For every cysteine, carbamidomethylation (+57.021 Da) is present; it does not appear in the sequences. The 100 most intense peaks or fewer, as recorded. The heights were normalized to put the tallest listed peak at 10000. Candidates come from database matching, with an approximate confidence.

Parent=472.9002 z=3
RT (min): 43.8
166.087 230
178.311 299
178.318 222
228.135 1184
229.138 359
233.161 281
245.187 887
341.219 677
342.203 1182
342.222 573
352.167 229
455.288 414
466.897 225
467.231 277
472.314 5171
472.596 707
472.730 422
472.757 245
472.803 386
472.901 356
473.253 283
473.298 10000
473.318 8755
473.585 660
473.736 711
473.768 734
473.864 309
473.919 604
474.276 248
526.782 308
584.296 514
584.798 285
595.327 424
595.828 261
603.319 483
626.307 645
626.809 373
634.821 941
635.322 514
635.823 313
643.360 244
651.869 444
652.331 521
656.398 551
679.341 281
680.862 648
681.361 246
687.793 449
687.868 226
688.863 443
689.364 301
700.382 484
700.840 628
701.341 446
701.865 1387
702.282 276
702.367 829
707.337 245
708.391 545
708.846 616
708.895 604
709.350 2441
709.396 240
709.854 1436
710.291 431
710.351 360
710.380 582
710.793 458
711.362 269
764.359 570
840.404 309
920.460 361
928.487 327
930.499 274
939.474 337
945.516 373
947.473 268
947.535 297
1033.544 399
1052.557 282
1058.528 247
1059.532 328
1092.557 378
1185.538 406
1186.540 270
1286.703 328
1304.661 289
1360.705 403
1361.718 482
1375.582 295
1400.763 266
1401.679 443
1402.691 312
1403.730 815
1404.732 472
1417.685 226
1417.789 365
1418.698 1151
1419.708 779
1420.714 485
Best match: SKHM(+15.99)PPEVLDTF - 0.99
Chemical formula: C63H97N15O20S | Monoisotopic mass: 1415.6755 Da | Measured neutral mass: 1415.679 Da | Residues whose order the peaks leave open: S1-K2, H3-E7
Fragment ions:
| m/z | ion |
|---|---|
| 166.087 | y(1) |
| 233.161 | c(2) |
| 342.203 | int EVL |
| 466.897 | prec-H2O+++ |
| 467.231 | prec-H2O+++ isotope |
| 472.901 | prec+++ |
| 526.782 | c(9)++ |
| 584.296 | c(10)++ |
| 584.798 | c(10)++ isotope |
| 626.307 | b(11)++ |
| 626.809 | b(11)++ isotope |
| 634.821 | c(11)++ |
| 635.322 | c(11)++ isotope |
| 635.823 | c(11)++ 2nd isotope |
| 708.846 | prec++ |
| 710.351 | c(6)-H |
| 840.404 | c(7) |
| 939.474 | c(8) |
| 1052.557 | c(9) |
| 1185.538 | z(10) |
| 1186.540 | z(10)+H |

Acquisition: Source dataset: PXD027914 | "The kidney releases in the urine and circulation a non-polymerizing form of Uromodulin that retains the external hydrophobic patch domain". The analysed material came from Homo sapiens. The sample: method: Orbitrap Fusion Lumos, chymotrypsin digest, EThcD. Proteins were subjected to digestion with chymotrypsin. Fragmentation used: EThcD.